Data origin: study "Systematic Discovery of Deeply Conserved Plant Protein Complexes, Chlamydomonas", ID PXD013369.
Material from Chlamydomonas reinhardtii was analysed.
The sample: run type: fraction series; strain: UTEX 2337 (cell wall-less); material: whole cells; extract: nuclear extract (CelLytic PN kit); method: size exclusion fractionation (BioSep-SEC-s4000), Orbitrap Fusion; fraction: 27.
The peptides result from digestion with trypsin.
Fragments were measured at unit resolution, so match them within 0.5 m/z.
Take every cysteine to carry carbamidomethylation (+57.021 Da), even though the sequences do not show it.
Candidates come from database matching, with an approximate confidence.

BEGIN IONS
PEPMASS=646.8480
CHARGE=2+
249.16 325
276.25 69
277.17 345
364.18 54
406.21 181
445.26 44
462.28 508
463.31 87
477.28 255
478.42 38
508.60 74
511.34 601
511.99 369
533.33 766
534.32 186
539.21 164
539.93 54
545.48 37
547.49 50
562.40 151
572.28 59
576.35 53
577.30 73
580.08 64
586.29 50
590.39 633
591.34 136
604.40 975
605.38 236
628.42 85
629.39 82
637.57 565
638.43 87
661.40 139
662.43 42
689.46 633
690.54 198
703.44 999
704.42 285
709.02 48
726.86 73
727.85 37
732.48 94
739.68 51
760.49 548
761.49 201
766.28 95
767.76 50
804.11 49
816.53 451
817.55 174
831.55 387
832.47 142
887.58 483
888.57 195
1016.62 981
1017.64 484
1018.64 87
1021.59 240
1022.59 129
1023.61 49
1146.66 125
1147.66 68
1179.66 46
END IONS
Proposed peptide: LYEALVAAWEK
Confidence: very strong, 99%
Could also be: n/a
Modifications: none; Elemental formula: C62H93N13O17; Theoretical neutral mass: 1291.6812 Da; Precursor error: +0.2 ppm; Bond coverage: 10 of 10; Protein: Nucleotide-diphospho-sugar transferase domain-containing protein (CHLRE_07g347750v5, A0A2K3DL22); Position in protein: 433-443; Organism: Chlamydomonas reinhardtii; Measured neutral mass: 1291.681 Da
Explained peaks: 249.16 [a2+], 276.25 [y2+], 277.17 [b2+], 406.21 [b3+], 445.26 [y3-NH3+], 462.28 [y3+], 463.31 [y3+ M+1], 477.28 [b4+], 478.42 [b4+ M+1], 533.33 [y4+], 534.32 [y4+ M+1], 562.40 [a5+], 572.28 [b5-H2O+], 586.29 [y5-H2O+], 590.39 [b5+], 591.34 [b5+ M+1], 604.40 [y5+], 605.38 [y5+ M+1], 637.57 [precursor-H2O++], 689.46 [b6+], 690.54 [b6+ M+1], 703.44 [y6+], 704.42 [y6+ M+1], 732.48 [a7+], 760.49 [b7+], 761.49 [b7+ M+1], 816.53 [y7+], 817.55 [y7+ M+1], 831.55 [b8+], 832.47 [b8+ M+1], 887.58 [y8+], 888.57 [y8+ M+1], 1016.62 [y9+], 1146.66 [b10+], 1147.66 [b10+ M+1], 1179.66 [y10+]